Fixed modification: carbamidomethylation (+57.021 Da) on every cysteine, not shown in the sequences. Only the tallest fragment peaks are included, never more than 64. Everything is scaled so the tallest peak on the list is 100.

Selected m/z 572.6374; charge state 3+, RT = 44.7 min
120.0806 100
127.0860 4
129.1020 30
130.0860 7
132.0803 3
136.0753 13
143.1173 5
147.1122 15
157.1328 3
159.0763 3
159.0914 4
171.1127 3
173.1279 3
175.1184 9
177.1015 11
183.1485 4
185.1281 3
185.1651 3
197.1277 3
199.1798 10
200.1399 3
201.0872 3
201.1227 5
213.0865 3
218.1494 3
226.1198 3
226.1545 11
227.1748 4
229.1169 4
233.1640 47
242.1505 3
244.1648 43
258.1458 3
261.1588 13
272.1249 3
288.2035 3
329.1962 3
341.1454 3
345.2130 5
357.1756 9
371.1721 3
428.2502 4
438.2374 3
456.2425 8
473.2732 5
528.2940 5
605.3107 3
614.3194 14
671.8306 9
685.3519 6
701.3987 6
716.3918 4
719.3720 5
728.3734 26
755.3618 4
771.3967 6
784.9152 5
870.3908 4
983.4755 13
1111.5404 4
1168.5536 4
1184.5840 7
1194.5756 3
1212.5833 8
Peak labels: y1 147.1122, y2 244.1648, y3 345.2130, y4 473.2732, y6 685.3519, y9++ 528.2940, y11++ 614.3194, y12++ 671.8306, y13++ 728.3734, y14++ 784.9152, b2 261.1588, y1-H2O 129.1020, y1-NH3 130.0860, y2-H2O 226.1545, y4-NH3 456.2425, y11-H2O++ 605.3107, y13-H2O++ 719.3720, a2 233.1640, internal LL-CO 199.1798, internal LD-CO 201.1227, internal PD 213.0865, internal LL 227.1748, internal LD 229.1169, internal PDQ 341.1454, immonium F 120.0806
Plausible peptides:
#1 FLLDGDRITPDQTPK - very high, 99%
Calculated monoisotopic mass: 1714.8890 Da
Share of listed intensity explained: 68%
Backbone bonds with an ion: 10 of 14
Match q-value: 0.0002
Protein match: Rad60/SUMO-like domain-containing protein (PTTT1_LOCUS14122, A0A8J9S3D1)
Observed mass: 1714.890 Da
Order not fixed by the main ion series: G5-D6, R7-T9, P10-D11

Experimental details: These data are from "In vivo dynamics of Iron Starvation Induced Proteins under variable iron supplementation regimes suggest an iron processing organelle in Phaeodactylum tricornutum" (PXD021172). Species of origin: Phaeodactylum tricornutum. Recorded for this sample: material: cells. The protein sample was treated with trypsin for digestion. MS/MS acquired on Q Exactive Plus.